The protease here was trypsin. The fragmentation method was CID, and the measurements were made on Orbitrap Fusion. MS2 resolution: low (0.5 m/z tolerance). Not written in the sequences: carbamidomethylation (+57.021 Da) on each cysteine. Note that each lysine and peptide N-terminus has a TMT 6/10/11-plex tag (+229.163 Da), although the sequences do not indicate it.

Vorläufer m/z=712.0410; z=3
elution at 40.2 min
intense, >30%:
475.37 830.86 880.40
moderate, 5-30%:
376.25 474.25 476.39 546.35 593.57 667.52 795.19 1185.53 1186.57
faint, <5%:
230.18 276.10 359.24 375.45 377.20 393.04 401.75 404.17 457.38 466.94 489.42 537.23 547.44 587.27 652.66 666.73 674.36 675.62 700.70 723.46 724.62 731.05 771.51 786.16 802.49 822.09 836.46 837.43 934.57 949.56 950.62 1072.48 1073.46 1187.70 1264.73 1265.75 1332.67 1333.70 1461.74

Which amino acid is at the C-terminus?
K (lysine).

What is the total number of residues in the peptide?
13 residues long.

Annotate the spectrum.
376.25 -> y1 +K; 475.37 -> y2 +V; 546.35 -> y3 +A; 674.36 -> y4 +Q; 802.49 -> y5 +Q; 949.56 -> y6 +F; 1072.48 -> b6; 1185.53 -> b7 +L; 1332.67 -> b8 +F; 666.73 -> b8^2; 731.05 -> b9^2 +Q; 795.19 -> b10^2 +Q; 830.86 -> b11^2 +A; 880.40 -> b12^2 +V; 377.20 -> y1+i; 476.39 -> y2+i; 547.44 -> y3+i; 1073.46 -> b6+i; 1186.57 -> b7+i; 1333.70 -> b8+i

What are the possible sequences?
EQFCDYLFQQAVK - 0.99